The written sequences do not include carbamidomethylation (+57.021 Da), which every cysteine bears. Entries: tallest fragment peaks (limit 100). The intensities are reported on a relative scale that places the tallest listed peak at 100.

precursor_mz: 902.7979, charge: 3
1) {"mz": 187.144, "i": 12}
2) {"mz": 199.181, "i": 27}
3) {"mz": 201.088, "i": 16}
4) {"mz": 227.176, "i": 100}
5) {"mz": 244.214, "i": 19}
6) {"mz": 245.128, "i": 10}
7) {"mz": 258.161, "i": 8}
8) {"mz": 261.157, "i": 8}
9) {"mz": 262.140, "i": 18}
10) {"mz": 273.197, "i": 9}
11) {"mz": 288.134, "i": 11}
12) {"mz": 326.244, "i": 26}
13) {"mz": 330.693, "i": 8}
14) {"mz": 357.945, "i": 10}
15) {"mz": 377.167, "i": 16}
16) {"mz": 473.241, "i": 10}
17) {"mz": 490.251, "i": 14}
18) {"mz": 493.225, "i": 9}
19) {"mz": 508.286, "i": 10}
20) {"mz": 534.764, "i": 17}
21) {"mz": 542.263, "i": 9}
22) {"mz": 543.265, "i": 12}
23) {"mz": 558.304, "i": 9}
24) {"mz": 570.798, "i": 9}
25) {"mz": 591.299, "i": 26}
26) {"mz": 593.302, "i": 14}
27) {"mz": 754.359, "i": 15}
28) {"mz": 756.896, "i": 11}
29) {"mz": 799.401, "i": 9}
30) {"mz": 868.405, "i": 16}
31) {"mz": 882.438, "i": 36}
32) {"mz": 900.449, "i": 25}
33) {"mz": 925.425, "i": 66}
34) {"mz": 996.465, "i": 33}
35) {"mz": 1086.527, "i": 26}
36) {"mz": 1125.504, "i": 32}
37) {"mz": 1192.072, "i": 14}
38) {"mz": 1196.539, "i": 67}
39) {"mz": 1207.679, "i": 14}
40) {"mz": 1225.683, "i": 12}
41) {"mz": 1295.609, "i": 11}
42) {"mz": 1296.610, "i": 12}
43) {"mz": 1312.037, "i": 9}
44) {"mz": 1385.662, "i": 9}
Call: ILVPPTVM[Oxidation]GTVTWVAEAGNYTLDDK
ID confidence: 99%
PTMs: oxidation on M8
Formula: C122H192N28O39S
Calculated mass: 2705.3622 Da
Error: +3.6 ppm
Protein match: H(+)-transporting two-sector ATPase (EHI_043010, A0A8U0WNY3)
Position in protein: 158-182
Taxon: Entamoeba histolytica
Order not fixed by the main ion series: P4-T12, D24-K25
Fragment annotation:
  262.14 y2
  377.17 y3
  490.25 y4
  591.30 y5
  754.36 y6
  868.41 y7
  925.43 y8
  996.47 y9
  1125.50 y10
  1196.54 y11
  1295.61 y12
  227.18 b2
  326.24 b3
  1225.68 b12
  1207.68 b12-H2O
  199.18 a2
  201.09 int(AE)
  288.13 int(TW)
  493.23 int(YTLD)
  542.26 int(PPTVM[Oxidation])
  1296.61 y12 13C

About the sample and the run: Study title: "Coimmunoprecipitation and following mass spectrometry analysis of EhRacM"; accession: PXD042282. Species of origin: Entamoeba histolytica HM-1:IMSS. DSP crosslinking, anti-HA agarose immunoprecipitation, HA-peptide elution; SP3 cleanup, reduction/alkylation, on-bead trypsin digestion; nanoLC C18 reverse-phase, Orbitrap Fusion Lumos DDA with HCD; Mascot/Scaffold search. Conditions of this sample: strain: HM-1:IMSS; material: trophozoites; genotype: HA-EhRacM overexpression; treatment: DSP crosslinking; medium: BIS medium; extract: anti-HA co-immunoprecipitation eluate. Proteins were subjected to digestion with trypsin. Instrument | Orbitrap Fusion Lumos.